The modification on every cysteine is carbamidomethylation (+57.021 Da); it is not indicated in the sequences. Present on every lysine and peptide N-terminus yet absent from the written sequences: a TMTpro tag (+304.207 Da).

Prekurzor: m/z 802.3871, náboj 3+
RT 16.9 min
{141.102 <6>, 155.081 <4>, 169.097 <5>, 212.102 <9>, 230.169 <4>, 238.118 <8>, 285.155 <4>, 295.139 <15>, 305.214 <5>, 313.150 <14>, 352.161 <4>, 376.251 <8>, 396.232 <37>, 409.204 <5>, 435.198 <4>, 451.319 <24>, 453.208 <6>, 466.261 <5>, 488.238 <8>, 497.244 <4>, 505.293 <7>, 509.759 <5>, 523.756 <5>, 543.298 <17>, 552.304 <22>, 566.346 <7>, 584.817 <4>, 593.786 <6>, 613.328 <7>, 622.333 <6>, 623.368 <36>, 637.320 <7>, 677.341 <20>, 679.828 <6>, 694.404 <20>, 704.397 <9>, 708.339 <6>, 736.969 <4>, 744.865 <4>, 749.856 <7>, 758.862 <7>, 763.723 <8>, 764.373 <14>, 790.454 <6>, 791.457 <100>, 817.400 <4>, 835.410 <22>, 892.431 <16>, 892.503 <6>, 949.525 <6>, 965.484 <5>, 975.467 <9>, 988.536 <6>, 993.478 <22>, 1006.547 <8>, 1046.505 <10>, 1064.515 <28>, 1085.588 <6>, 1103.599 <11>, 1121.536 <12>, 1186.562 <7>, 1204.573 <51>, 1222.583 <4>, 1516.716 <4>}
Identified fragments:
m/z 141.102: internal PA-CO
m/z 155.081: internal PG
m/z 169.097: internal PA
m/z 212.102: internal PGG
m/z 305.214: intact tag
m/z 313.150: internal PGGT
m/z 376.251: b1
m/z 396.232: y5²⁺
m/z 451.319: y1
m/z 466.261: y7-H2O²⁺
m/z 505.293: b2
m/z 543.298: y9-H2O²⁺
m/z 552.304: y9²⁺
m/z 566.346: y2
m/z 622.333: y11-H3PO4²⁺
m/z 623.368: y3
m/z 677.341: b4
m/z 694.404: y4
m/z 764.373: b5
m/z 791.457: y5
m/z 817.400: b6-H2O
m/z 835.410: b6
m/z 892.431: b7
m/z 892.503: y6
m/z 949.525: y7
m/z 965.484: a8
m/z 975.467: b8-H2O
m/z 988.536: y8-H2O
m/z 993.478: b8
m/z 1006.547: y8
m/z 1046.505: b9-H2O
m/z 1064.515: b9
m/z 1085.588: y9-H2O
m/z 1103.599: y9
m/z 1121.536: b10
m/z 1204.573: b11-H3PO4
m/z 1516.716: b15-H3PO4
Possible identities:
1. AEGDSAGTAGT[Phospho]PGGTPAGDK, probability 99%
Modified residues: phosphorylation on T11; Theoretical neutral mass: 2404.1405 Da; Bond coverage: 18 of 19; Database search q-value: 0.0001; Source protein: SWI/SNF-related matrix-associated actin-dependent regulator of chromatin subfamily D member 2 (SMARCD2, Q92925); Residues: 207-226; Order not shown by the fragments: G3-D4

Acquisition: Biological source: Homo sapiens. Peptides were produced with trypsin as the protease. Mass spectrometer Orbitrap Fusion Lumos, fragmentation HCD.